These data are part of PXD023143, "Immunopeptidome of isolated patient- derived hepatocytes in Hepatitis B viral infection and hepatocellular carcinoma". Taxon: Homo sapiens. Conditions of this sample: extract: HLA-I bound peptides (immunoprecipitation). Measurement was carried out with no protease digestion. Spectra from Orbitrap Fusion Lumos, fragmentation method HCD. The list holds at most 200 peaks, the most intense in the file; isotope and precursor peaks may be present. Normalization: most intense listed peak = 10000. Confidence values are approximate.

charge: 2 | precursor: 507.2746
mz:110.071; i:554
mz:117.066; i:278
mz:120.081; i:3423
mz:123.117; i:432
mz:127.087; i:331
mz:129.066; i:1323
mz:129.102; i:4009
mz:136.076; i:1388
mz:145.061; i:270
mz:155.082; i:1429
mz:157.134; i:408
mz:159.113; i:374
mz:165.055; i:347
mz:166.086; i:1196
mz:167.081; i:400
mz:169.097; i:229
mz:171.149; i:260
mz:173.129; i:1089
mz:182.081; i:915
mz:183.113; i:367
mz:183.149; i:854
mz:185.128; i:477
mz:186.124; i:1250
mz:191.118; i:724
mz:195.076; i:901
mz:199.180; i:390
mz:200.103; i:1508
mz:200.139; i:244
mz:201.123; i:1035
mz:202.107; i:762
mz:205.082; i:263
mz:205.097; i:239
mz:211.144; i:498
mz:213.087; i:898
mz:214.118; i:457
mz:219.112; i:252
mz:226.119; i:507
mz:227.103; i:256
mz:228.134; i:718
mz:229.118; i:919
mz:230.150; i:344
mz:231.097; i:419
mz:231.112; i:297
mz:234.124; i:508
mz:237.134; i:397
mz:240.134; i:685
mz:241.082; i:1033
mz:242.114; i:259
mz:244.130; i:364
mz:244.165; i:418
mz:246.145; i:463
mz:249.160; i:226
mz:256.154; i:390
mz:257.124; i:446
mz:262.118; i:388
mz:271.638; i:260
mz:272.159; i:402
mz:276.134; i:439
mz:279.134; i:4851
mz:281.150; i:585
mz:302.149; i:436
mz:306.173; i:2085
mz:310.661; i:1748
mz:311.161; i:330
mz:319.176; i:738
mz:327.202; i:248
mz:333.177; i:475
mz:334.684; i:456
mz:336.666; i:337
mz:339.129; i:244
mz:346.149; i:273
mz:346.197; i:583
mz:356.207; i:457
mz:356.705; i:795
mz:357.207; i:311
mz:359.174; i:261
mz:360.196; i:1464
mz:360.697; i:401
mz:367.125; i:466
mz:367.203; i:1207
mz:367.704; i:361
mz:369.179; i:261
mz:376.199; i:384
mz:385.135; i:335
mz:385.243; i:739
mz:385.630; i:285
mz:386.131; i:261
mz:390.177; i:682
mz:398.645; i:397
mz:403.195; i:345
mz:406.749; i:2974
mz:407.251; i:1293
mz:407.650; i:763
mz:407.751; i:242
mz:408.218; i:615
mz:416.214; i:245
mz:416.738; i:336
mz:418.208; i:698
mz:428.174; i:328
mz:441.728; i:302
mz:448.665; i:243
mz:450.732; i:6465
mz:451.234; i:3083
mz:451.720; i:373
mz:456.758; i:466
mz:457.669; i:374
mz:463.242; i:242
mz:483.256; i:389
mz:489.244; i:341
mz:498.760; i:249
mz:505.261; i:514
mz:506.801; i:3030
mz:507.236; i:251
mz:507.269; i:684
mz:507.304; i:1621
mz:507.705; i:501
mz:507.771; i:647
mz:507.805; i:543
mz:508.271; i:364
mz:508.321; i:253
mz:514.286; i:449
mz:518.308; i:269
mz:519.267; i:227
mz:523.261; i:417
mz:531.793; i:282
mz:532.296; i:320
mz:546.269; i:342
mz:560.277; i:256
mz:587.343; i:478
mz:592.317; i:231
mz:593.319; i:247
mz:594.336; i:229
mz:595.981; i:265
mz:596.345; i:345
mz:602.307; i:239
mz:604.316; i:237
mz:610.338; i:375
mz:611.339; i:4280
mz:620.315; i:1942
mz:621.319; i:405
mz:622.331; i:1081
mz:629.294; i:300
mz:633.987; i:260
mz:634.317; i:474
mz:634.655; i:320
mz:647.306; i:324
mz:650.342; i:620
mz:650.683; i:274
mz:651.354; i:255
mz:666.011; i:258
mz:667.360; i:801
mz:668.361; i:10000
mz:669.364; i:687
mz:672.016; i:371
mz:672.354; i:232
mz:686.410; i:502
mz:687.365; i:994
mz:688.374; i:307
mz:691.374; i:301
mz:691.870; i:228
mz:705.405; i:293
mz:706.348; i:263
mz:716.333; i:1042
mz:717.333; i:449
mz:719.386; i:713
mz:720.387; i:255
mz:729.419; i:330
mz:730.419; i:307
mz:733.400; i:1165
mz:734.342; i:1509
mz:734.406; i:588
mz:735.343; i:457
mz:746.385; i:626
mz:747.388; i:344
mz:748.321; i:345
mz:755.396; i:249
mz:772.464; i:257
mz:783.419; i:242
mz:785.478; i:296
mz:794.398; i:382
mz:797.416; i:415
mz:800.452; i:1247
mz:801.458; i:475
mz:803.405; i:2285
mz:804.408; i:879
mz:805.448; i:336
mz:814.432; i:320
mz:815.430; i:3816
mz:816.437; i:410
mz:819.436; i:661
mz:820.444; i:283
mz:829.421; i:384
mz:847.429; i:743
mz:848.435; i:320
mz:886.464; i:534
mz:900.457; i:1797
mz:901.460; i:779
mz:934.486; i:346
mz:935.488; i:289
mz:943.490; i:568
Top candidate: LPGSIQHVY [secure]
PTMs: none; Explained intensity: 20%; Protein: TBC1 domain family member 22A (TBC1D22A, Q8WUA7); Location: 18-26; Taxon: Homo sapiens; Precursor neutral mass: 1012.535 Da
Annotated peaks:
m/z 182.081: y1
m/z 281.150: y2
m/z 418.208: y3
m/z 546.269: y4
m/z 746.385: y6
m/z 803.405: y7
m/z 900.457: y8
m/z 450.732: y8^2
m/z 211.144: b2
m/z 596.345: b6
m/z 733.400: b7
m/z 367.203: b7^2
m/z 416.738: b8^2
m/z 441.728: y8-18^2
m/z 183.149: a2
m/z 705.405: a7
m/z 498.760: p-17^2
m/z 242.114: int PGS
m/z 483.256: int PGSIQ
m/z 620.315: int PGSIQH
m/z 110.071: immonium H
m/z 136.076: immonium Y
m/z 367.704: b7^2 13C
m/z 451.234: y8^2 13C
m/z 621.319: int PGSIQH 13C
m/z 734.406: b7 13C
m/z 747.388: y6 13C
m/z 804.408: y7 13C
m/z 901.460: y8 13C